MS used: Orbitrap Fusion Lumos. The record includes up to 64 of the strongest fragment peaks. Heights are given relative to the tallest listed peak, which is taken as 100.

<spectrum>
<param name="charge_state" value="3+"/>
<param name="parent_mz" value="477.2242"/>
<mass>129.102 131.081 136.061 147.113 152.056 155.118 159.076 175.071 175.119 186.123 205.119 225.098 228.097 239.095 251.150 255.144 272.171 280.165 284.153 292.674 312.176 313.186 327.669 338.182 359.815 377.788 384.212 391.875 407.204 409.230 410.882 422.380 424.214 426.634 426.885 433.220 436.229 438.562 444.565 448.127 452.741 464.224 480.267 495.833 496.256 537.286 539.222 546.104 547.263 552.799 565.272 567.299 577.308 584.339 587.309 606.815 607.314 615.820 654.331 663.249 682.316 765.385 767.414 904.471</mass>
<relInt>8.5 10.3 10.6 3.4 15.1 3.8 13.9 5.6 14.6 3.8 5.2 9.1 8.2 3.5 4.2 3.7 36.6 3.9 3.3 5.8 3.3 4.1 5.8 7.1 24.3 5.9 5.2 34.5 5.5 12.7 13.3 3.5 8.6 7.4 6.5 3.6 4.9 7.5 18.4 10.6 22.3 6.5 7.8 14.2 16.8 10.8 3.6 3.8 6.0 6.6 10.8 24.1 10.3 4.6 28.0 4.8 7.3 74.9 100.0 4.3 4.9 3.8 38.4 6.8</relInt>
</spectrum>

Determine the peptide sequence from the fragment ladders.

From precursor m/z 477.2242 and charge 3+, the neutral mass comes to 1428.651 Da.

y series read C-terminus first; origin at water plus a proton (19.018):
y1 175.119: +156.101 = R
y2 272.171: +97.052 = P
y3 409.230: +137.059 = H
y4 480.267: +71.037 = A
y5 567.299: +87.032 = S
y6 654.331: +87.032 = S
y7 767.414: +113.083 = L/I
y8 904.471: +137.057 = H
Step from the last y ion to MH+: 525.19 = a stretch that the mass alone does not identify

The b-ion series, read from the N-terminus, with a start of 1.007 (one proton):
b2 159.076: +158.069 = perhaps A + S, or G + T (order unknown)
b ion 663.249: +504.173 = a stretch that the mass alone does not identify

b 159.076 plus y 904.471 differs from the neutral mass plus two protons by 367.12 = a stretch that the mass alone does not identify

Combined: (158.069 Da)(367.12 Da)HLSSAHPR. These steps give only the mass of each gap. I and L are not distinguished.

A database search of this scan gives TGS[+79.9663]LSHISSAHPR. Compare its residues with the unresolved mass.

158.069: TG, 158.069 by calculation
367.12: S[+79.9663]LS, 367.114 by calculation
Peptide mass: 1428.651 Da (calculated).

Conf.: 99%
Explained peaks: y1 175.119, y2 272.171, y3 409.230, y3(2+) 205.119, y4 480.267, y5 567.299, y5(2+) 284.153, y6 654.331, y6(2+) 327.669, y7 767.414, y7(2+) 384.212, y8 904.471, y8(2+) 452.741, y9(2+) 496.256, y10(2+) 552.799, b2 159.076, b6 663.249, y2-17 255.144, y11-98(2+) 587.309, y12-98(2+) 615.820, b3-98 228.097, b6-98 565.272, b8-98 765.385, a2 131.081, parent-98(3+) 444.565, int SS 175.071, int SH 225.098, int HI 251.150, int LSH 338.182